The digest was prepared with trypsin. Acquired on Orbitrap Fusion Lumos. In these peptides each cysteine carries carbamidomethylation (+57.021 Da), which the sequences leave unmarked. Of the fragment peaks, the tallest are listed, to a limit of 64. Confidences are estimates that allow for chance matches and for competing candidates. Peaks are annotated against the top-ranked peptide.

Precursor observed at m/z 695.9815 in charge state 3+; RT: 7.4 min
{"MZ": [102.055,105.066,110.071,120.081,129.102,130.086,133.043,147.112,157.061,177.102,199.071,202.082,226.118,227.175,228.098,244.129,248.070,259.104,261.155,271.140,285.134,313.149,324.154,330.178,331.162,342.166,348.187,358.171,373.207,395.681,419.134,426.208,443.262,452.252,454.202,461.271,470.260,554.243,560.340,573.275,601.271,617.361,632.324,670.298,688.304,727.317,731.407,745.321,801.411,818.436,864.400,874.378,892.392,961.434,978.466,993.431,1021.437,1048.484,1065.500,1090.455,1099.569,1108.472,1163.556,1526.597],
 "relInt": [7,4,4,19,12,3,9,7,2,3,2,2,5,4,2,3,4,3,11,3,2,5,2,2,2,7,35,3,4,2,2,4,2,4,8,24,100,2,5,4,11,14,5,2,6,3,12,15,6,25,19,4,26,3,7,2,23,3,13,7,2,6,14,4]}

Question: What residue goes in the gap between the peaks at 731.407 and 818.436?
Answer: The residue matching the gap of 87.029 is serine (S), residue mass 87.032.

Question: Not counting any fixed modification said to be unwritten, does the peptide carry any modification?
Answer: No modifications to list.

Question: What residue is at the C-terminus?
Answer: Lysine, written K.

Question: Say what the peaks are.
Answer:
102.055: immonium E
110.071: immonium H
120.081: immonium F
129.102: y1-H2O
130.086: y1-NH3
133.043: immonium C(cam)
147.112: y1
202.082: internal SN
228.098: b3-H2O
244.129: y2-NH3
248.070: internal SC
259.104: internal SNG
261.155: y2
271.140: internal NGV
285.134: internal HF
330.178: y3-H2O
331.162: y3-NH3
348.187: y3
358.171: internal SNGV
419.134: internal CSNG
426.208: a5
443.262: y4-H2O
454.202: b5
461.271: y4
560.340: y5
573.275: a6
601.271: b6
617.361: y6
670.298: b7-H2O
688.304: b7
727.317: b8-H2O
731.407: y7
745.321: b8
801.411: y8-NH3
818.436: y8
864.400: a9
874.378: b9-H2O
892.392: b9
961.434: y9-NH3
978.466: y9
1021.437: b10
1065.500: y10
1090.455: b11-H2O
1108.472: b11
1526.597: b15

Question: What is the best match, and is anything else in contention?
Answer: GSTAHFSGFESCSNGVISNK (prob. 99%)

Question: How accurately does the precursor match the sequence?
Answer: From the calculated m/z, 695.9813, an error of +0.2 ppm follows.

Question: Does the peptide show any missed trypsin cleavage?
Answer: None present.

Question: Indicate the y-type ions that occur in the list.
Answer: y1, y2, y3, y4, y5, y6, y7, y8, y9 and y10.

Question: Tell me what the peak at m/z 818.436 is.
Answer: The ion y8 gives the peak at m/z 818.436; it corresponds to the last 8 residues (SNGVISNK), charge 1+.